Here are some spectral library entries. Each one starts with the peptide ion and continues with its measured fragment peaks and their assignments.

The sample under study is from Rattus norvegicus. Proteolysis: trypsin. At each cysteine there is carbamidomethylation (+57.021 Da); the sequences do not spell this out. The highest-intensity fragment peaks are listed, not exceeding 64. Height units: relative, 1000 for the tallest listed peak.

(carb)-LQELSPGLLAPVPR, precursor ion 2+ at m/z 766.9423
101.071	445 imm. Q
102.055	95 imm. E
107.049	235
110.071	121
112.087	85 imm. R-NH3
114.066	297
120.081	314
123.044	205
129.102	341 a1
130.050	108
131.118	105
136.076	209
137.059	66
148.075	91
153.127	99
155.081	107 internal PG
157.097	307 b1
159.091	171
162.022	95
166.086	154
174.123	102
175.119	148 y1
197.128	70 internal PV
201.123	103 internal LS
213.087	77
215.138	92
225.123	68
229.154	92
230.113	81 internal QE-CO
240.097	135 internal QE-H2O
241.081	98
242.149	339
243.101	217
255.145	317 y2-NH3
257.160	69 a2
258.108	520 internal QE
268.129	67 b2-NH3
268.165	120 internal PGL
269.044	93
272.171	241 y2
273.159	69
285.155	587 b2
292.129	174
312.155	90
320.124	77
354.165	69
371.192	365 internal QEL
381.249	79 internal PGLL
403.160	80
414.197	646 b3
419.171	182
452.286	66 internal PGLLA
468.293	336 y4
476.282	78
479.190	104
539.329	219 y5
575.349	97
652.413	135 y6
674.418	100
822.519	117 y8
919.570	1000 y9
1006.602	741 y10
1119.684	209 y11
1248.731	109 y12
Estimated confidence: 0.90

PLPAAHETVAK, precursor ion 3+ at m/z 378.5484
100.022	80
101.071	133
102.001	49
102.055	75 imm. E
110.071	578 imm. H
120.081	43
129.102	471 y1-H2O
130.086	380 y1-NH3
136.076	179
141.102	226 internal PA-CO
144.011	36
145.043	66
147.113	370 y1
169.097	256 internal PA
181.108	42 internal AH-CO
183.149	1000 a2
190.064	51
200.139	56 y2-H2O
201.123	59 y2-NH3
209.103	114 internal AH
211.144	159 b2
218.149	204 y2
221.103	37
223.155	64
233.128	94
240.134	74 internal PAA
246.155	44
249.098	63 internal HE-H2O
251.150	55
260.196	34
261.123	37
267.108	135 internal HE
280.140	45 internal AAH
295.139	57
304.145	90
308.135	46
309.823	38
338.145	58 internal AHE
342.687	76 y6++
349.197	52
350.145	38 internal HET-H2O
368.155	53 internal HET
396.150	54
409.182	41 internal AAHE
413.724	40 y8++
418.265	65 y4
421.182	38
458.231	47
462.251	76 y9++
506.234	84 internal PAAHE
510.229	53
520.251	42
538.261	59
547.308	59 y5
559.213	51
589.272	99
591.286	56
607.282	82 internal PAAHET
609.297	39
655.338	41
684.367	72 y6
755.403	68 y7
818.400	35
826.443	76 y8
Estimated confidence: 0.99